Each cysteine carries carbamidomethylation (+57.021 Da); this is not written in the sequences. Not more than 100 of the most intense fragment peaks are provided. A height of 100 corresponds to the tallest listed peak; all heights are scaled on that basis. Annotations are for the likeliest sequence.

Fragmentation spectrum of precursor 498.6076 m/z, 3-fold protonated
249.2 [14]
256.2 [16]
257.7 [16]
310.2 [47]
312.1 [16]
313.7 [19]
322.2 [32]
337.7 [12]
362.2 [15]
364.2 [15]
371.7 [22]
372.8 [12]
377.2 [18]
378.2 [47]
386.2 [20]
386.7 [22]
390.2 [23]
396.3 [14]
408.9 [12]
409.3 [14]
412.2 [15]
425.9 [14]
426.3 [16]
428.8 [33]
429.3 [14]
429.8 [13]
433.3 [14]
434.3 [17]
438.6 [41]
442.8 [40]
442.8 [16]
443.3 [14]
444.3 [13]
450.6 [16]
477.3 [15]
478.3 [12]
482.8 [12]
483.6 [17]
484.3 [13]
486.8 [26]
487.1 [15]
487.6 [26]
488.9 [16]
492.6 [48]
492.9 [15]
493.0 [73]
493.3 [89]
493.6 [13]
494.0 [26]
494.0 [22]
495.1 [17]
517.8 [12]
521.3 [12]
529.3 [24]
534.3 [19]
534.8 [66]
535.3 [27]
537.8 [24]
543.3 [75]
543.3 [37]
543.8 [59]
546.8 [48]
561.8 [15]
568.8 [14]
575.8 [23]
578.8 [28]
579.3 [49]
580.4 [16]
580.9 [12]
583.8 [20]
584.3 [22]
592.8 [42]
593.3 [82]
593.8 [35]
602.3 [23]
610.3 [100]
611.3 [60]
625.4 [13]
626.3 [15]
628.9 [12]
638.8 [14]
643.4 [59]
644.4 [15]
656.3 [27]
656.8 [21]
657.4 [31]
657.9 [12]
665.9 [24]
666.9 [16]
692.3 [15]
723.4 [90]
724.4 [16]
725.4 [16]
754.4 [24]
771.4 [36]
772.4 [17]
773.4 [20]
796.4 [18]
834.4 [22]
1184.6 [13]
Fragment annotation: y2 +KY (310.2), y3 +V (409.3), y5 +SN (610.3), y6 +I (723.4), y6^2 (362.2), y7^2 +Q (426.3), b4^2 (257.7), b5 +E (643.4), b5^2 (322.2), b6 +Q (771.4), b7^2 +I (442.8), b9^2 +SN (543.3), b10 +V (1184.6), b10^2 (592.8), b11^2 +K (656.8), b11^3 (438.6), b5-H2O (625.4), b5-NH3 (626.3), b3 or b6^2 (386.2), p-H2O^3 (493.0), b5 isotope (644.4), y6 isotope (724.4), b6 isotope (772.4)
Sequence: KRTQEQISNVKY (99%)
Mass error: +0.8 ppm
Share of listed intensity explained: 31%
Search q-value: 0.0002
Protein match: Isoform 2 of Nebulette (NEBL, O76041-2)
Organism: Homo sapiens
Precursor neutral mass: 1492.801 Da
Stretches of unproven order: K1-Q4, S8-N9

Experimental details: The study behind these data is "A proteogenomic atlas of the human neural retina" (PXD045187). This sample is of Homo sapiens origin. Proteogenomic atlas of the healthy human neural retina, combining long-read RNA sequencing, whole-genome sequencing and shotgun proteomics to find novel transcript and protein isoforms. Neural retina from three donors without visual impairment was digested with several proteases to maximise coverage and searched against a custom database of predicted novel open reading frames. Enzyme used for proteolysis: chymotrypsin. Mass spectrometer: timsTOF Pro 2. Expect fragment mass errors of up to 0.5 m/z.